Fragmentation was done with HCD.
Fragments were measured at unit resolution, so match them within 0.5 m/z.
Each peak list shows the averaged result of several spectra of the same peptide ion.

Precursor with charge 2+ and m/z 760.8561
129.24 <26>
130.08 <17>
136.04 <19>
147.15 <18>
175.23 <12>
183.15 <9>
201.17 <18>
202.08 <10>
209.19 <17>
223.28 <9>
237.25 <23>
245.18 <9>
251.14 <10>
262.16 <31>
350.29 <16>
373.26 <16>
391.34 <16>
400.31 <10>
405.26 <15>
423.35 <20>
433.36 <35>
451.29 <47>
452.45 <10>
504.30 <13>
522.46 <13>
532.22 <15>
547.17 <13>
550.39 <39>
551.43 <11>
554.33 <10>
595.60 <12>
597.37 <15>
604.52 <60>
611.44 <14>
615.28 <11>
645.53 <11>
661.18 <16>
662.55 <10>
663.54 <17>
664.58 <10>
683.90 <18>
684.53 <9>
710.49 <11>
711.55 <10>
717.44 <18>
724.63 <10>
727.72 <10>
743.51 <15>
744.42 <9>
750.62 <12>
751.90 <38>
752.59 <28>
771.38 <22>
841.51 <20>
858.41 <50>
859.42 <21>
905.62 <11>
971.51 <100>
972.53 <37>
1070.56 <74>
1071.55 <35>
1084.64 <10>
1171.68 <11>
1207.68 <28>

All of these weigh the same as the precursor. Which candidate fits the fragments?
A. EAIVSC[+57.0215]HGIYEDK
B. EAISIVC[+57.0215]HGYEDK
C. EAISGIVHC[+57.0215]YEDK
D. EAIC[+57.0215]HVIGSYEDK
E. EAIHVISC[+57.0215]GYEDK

E (EAIHVISC[+57.0215]GYEDK).

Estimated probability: 0.99
What each peak is: 129.24: y1-H2O | 136.04: imm(Y) | 147.15: y1 | 183.15: b2-H2O | 201.17: b2 | 245.18: y2-NH3 | 262.16: y2 | 373.26: y3-H2O | 391.34: y3 | 423.35: a4 | 433.36: b4-H2O | 451.29: b4 | 452.45: b4 iso1 | 522.46: a5 | 550.39: b5 | 551.43: b5 iso1 | 554.33: y4 | 604.52: y10^2+ | 611.44: y5 | 645.53: b6-H2O | 661.18: y11^2+ | 663.54: b6 | 664.58: b6 iso1 | 750.62: b7 | 751.90: precursor-H2O^2+ | 771.38: y6 | 858.41: y7 | 859.42: y7 iso1 | 971.51: y8 | 972.53: y8 iso1 | 1070.56: y9 | 1071.55: y9 iso1 | 1207.68: y10